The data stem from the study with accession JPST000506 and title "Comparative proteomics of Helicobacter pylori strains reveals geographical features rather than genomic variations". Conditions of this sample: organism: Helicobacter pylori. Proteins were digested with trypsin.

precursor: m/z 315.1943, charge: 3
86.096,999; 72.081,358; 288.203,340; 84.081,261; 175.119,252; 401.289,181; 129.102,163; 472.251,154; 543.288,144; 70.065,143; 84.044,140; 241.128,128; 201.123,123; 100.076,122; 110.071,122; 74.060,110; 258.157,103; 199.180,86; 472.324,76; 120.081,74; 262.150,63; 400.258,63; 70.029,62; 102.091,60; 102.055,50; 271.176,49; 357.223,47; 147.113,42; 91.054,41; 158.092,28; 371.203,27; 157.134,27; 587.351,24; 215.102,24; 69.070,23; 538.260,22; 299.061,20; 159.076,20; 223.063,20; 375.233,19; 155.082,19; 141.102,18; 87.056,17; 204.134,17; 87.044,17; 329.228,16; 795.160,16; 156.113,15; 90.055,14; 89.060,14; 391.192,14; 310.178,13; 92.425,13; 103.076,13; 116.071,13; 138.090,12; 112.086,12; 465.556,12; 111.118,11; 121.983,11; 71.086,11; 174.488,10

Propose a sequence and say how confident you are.
TRVN(+0.98)ALIR
Match probability: 0.99
Could also be: n/a

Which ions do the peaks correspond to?
175.119 y_1, 288.203 y_2, 401.289 y_3, 472.324 y_4, 587.351 y_5, 258.157 b_2, 357.223 b_3, 472.251 b_4, 543.288 b_5, 158.092 y_1-NH3, 271.176 y_2-NH3, 241.128 b_2-NH3, 74.060 a_1, 329.228 a_3, 215.102 int. VN(+0.98), 371.203 int. RVN(+0.98), 72.081 immonium V, 86.096 immonium L/I, 112.086 immonium R-NH3

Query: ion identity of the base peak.
The signal at m/z 86.096 is annotated immonium L/I: the immonium ion of leucine or isoleucine.

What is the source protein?
Lipoprotein (DD776_04525, A0A2A6Z654, Helicobacter pylori), residues 158 to 165; it is shared, with other genes numbering 22.

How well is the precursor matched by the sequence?
The error is 0.0 ppm relative to the theoretical m/z of 315.1943.

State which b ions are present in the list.
b2, b3, b4 and b5.